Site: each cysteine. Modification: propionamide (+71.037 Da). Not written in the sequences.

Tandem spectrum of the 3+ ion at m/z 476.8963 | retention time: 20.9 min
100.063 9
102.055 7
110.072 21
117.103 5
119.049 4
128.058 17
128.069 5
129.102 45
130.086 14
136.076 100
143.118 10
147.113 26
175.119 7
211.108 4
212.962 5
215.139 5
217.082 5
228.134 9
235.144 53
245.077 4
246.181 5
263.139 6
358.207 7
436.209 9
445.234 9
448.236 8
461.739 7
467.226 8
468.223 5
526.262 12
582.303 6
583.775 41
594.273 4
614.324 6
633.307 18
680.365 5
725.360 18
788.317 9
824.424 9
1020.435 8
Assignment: YVDENQDRYVK
ID confidence: almost certain, 99%
Could also be: n/a
Theoretical neutral mass: 1427.6681 Da; Precursor error: -0.7 ppm; Bond coverage: 8 of 10; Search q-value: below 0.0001; Protein's organism: Bos taurus
Fragment annotation: y1 at 147.113, y2 at 246.181, y5 at 680.365, y7++ at 461.739, y8++ at 526.262, y9++ at 583.775, y10++ at 633.307, b2 at 263.139, b8 at 1020.435, y1-H2O at 129.102, y1-NH3 at 130.086, a2 at 235.144, internal DE-CO at 217.082, internal DE at 245.077, imm(E) at 102.055, imm(Y) at 136.076

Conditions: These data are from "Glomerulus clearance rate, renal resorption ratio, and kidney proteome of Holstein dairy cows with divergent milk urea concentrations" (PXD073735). Material from Bos taurus was analysed. The sample: strain: German Holstein; material: kidney cortex and medulla; medium: total mixed ration, 15% crude protein. Enzymatic digestion was performed using trypsin. The instrument in this experiment was Q Exactive HF.